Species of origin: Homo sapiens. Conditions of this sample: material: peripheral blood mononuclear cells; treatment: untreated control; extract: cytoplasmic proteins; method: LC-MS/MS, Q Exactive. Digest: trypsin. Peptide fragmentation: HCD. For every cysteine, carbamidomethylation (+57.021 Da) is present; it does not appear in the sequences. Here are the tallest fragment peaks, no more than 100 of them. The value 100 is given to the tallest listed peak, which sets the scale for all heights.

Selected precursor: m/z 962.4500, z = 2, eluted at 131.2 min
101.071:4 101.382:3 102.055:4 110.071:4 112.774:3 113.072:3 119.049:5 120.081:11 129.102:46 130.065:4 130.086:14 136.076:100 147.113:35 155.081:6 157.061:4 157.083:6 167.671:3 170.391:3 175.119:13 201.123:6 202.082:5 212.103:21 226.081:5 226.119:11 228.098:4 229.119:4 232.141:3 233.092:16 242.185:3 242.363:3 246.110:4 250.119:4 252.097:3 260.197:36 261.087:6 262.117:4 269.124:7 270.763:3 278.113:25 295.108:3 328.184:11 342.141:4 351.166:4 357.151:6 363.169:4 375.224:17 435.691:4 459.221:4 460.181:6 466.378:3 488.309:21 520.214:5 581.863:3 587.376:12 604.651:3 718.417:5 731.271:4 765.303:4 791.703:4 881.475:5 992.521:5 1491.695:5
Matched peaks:
mz,ion
147.113,y1 +K
260.197,y2 +L
375.224,y3 +D
488.309,y4 +L
587.376,y5 +V
718.417,y6 +M
881.475,y7 +Y
278.113,b2 +YN
129.102,y1-H2O
130.086,y1-NH3
242.185,y2-H2O
261.087,b2-NH3
250.119,a2
201.123,internal LD-CO
202.082,internal NS
228.098,internal SGT-H2O
229.119,internal LD
246.110,internal SGT
295.108,internal YM
328.184,internal VLD
357.151,internal NNQ
520.214,internal YNNQ
101.071,imm Q
136.076,imm Y
ID: YNSGTYNNQYMVLDLK with an M+1 precursor (confidence 0.85)
Mods: none
Molecular formula: C85H127N21O28S
Calculated mass: 1921.8880 Da
Bond coverage: 8 of 15
Protein match: Phospholipase B-like 1 (PLBD1, Q6P4A8)
Residues: 346-361
Species: Homo sapiens